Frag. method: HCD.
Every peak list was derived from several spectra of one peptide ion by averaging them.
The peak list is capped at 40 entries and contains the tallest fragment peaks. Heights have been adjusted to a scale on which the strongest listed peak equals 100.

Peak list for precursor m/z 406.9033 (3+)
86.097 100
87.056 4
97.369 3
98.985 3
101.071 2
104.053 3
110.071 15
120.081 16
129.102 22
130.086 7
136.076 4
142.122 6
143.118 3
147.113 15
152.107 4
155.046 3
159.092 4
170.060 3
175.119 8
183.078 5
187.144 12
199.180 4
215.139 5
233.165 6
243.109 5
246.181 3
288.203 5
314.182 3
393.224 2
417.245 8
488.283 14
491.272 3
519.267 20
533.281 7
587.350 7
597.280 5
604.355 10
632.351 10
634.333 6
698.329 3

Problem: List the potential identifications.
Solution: RAFSGIVAGNVK
Certainty: confident, 99%

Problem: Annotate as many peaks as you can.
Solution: 147.113: y1; 246.181: y2; 417.245: y4; 488.283: y5; 587.350: y6; 519.267: b5; 632.351: b6; 129.102: y1-H2O; 130.086: y1-NH3; 491.272: a5; 604.355: a6; 243.109: int. AGN; 86.097: imm(L/I); 87.056: imm(N); 120.081: imm(F)

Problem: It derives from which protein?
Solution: Pyrimidine/purine nucleotide 5'-monophosphate nucleosidase (ppnN, P0ADR8), residues 390 to 401.